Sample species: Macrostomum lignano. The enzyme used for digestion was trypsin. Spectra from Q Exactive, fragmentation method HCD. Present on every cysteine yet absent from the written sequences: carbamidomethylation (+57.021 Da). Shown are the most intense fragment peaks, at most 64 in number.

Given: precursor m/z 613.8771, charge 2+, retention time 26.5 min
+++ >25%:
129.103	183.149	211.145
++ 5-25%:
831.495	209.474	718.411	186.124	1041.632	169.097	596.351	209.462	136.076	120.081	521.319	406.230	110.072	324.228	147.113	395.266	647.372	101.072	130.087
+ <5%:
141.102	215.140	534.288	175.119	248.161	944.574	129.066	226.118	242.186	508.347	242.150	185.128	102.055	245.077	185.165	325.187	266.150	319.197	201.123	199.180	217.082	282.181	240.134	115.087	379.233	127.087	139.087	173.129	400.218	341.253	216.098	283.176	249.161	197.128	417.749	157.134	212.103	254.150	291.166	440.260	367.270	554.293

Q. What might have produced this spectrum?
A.
#1 GKPIIALQSATK (99%)

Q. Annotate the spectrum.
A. y1-H2O (129.103), y8 (831.495), y7 (718.411), b2 (186.124), y10 (1041.632), b2-NH3 (169.097), y10++ (521.319), y4 (406.230), internal PII (324.228), y1 (147.113), internal PIIA (395.266), y6 (647.372), immonium Q (101.072), y1-NH3 (130.087), y5 (534.288), y2 (248.161), y9 (944.574), internal PIIAL (508.347), b3-NH3 (266.150), y3 (319.197), b6-NH3++ (282.181), b4-NH3 (379.233), internal ALQS (400.218), b3 (283.176)

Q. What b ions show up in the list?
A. b2 and b3.